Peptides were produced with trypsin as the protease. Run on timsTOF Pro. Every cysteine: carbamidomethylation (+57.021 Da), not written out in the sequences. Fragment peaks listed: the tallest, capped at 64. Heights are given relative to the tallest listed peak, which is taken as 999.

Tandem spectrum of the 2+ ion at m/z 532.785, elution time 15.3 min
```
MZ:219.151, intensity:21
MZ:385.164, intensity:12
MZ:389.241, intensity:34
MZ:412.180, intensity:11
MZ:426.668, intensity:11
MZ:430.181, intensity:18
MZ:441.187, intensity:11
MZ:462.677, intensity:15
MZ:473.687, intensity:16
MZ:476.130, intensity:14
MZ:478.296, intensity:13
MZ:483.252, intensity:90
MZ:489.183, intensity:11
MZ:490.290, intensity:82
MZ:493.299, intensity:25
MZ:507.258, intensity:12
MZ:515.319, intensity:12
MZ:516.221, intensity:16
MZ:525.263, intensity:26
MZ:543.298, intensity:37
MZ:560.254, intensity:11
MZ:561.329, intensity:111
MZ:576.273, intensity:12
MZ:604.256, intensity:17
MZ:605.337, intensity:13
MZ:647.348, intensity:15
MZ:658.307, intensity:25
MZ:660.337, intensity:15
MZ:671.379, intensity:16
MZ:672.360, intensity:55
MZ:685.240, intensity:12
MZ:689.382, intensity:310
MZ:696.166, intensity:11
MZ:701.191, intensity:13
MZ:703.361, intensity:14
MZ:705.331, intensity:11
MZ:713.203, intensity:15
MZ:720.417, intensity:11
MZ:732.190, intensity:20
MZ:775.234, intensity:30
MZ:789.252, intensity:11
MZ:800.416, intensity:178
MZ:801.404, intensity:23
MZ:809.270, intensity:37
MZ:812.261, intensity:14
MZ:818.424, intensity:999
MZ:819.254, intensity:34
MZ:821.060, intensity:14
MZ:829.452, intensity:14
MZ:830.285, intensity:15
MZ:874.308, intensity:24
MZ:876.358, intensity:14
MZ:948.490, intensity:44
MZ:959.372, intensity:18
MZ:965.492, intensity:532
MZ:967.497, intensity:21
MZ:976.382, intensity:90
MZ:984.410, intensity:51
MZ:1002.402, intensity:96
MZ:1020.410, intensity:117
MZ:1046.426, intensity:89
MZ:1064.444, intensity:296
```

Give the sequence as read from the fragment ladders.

Precursor m/z 532.785, charge 2+, neutral mass 1063.555 Da.

y fragments, read from the C-terminus, starting with one water and one proton (19.018):
y 389.241: +370.223 = an unassigned stretch
y 490.290: +101.049 = T
y 561.329: +71.039 = A
y 689.382: +128.053 = Q
y 818.424: +129.042 = E
y 965.492: +147.068 = F
MH+ exceeds the last y ion by 99.07, corresponding to V

From these steps alone: VFEQAT(370.223 Da).

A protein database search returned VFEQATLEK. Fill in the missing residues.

The gap of 370.223 is LEK, calculated 370.222.
Peptide mass: 1063.555 Da (calculated).

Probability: 99%
Peak labels: 219.151 (a2), 389.241 (y3), 483.252 (y8 2+), 490.290 (y4), 561.329 (y5), 658.307 (b6-H2O), 671.379 (y6-H2O), 672.360 (y6-NH3), 689.382 (y6), 800.416 (y7-H2O), 801.404 (y7-NH3), 818.424 (y7), 965.492 (y8)